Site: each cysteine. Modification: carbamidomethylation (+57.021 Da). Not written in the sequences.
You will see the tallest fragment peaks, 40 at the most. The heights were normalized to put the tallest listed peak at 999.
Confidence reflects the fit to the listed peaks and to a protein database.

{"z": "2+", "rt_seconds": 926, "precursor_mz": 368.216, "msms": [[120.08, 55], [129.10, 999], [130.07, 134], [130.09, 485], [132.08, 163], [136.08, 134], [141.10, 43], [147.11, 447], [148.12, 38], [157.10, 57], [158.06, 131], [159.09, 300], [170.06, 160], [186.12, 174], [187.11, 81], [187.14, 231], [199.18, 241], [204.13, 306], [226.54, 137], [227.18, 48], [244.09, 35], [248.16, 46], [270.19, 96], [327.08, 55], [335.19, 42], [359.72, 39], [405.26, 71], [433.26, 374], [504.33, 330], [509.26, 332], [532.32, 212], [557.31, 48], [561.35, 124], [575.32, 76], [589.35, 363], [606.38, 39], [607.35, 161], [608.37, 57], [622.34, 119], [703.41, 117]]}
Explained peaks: y1-H2O+ = 129.10, y1-NH3+ = 130.09, y1+ = 147.11, y1+ isotope = 148.12, a2+ = 199.18, b2+ = 227.18, y2+ = 248.16, y3+ = 335.19, y5+ = 509.26, y6+ = 622.34
Possible peptides: {"LLSSSTK": 0.98}
PTMs: none
Chemical formula: C31H58N8O12
Theoretical neutral mass: 734.4174 Da
Intensity explained: 39%
Bonds covered: 5 of 6
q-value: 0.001
Protein match: Heat-inducible transcription repressor HrcA (hrcA, H9UEI4)
Measured neutral mass: 734.417 Da
Residues whose order the peaks leave open: none

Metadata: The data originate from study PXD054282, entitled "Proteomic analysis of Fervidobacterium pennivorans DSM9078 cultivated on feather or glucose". Taxon: Fervidobacterium pennivorans DSM 9078. The protease here was trypsin. Note that the instrument was Orbitrap Exploris 480.